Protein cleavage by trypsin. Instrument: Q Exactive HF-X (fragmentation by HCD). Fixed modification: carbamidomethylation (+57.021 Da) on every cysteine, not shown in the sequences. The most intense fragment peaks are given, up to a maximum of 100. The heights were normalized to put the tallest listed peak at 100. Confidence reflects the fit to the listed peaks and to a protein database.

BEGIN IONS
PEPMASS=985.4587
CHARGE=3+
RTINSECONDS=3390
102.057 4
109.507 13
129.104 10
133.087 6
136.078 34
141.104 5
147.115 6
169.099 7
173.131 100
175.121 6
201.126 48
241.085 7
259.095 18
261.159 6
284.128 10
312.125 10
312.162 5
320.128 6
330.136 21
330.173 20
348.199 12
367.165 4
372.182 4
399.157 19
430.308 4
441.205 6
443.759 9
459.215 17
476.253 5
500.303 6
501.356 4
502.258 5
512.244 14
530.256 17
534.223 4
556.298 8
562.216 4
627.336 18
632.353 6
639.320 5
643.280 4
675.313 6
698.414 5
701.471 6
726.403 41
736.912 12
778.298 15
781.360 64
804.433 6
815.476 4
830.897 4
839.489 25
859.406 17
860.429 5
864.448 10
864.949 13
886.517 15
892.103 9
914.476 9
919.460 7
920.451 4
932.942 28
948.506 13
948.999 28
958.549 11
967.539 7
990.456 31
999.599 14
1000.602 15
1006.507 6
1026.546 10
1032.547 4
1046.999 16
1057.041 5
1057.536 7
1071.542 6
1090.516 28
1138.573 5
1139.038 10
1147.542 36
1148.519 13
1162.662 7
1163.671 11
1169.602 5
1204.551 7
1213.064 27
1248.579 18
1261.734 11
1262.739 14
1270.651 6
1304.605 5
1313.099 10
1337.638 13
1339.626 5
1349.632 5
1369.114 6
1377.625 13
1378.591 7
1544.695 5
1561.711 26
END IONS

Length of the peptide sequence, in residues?
Its length is 25 residues.

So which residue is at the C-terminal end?
Lysine (K)

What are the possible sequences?
SIEEAMNSIDFGVPDYDREFYQSNK 99%

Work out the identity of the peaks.
m/z 102.057: imm(E)
m/z 129.104: y1-H2O
m/z 136.078: imm(Y)
m/z 147.115: y1
m/z 173.131: a2
m/z 201.126: b2
m/z 241.085: int EE-H2O
m/z 259.095: int EE
m/z 261.159: y2
m/z 312.125: int EEA-H2O
m/z 312.162: b3-H2O
m/z 320.128: int DFG
m/z 330.136: int EEA
m/z 330.173: b3
m/z 372.182: int IEE
m/z 441.205: b4-H2O
m/z 459.215: b4
m/z 476.253: y4
m/z 502.258: a5
m/z 512.244: b5-H2O
m/z 530.256: b5
m/z 639.320: y5
m/z 643.280: b6-H2O
m/z 675.313: y10++
m/z 781.360: y12++
m/z 830.897: y13++
m/z 859.406: y14++
m/z 932.942: y15++
m/z 990.456: y16++
m/z 1046.999: y17++
m/z 1071.542: y8
m/z 1090.516: y18++
m/z 1147.542: y19++
m/z 1204.551: y20-NH3++
m/z 1213.064: y20++
m/z 1248.579: y21++
m/z 1313.099: y22++
m/z 1349.632: y10
m/z 1369.114: y23-NH3++
m/z 1377.625: y23++
m/z 1544.695: y12-NH3
m/z 1561.711: y12

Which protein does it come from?
Cof-type HAD-IIB family hydrolase (CKN69_11285, A0A2R8A0X2, Carnobacterium divergens), residues 119 to 143.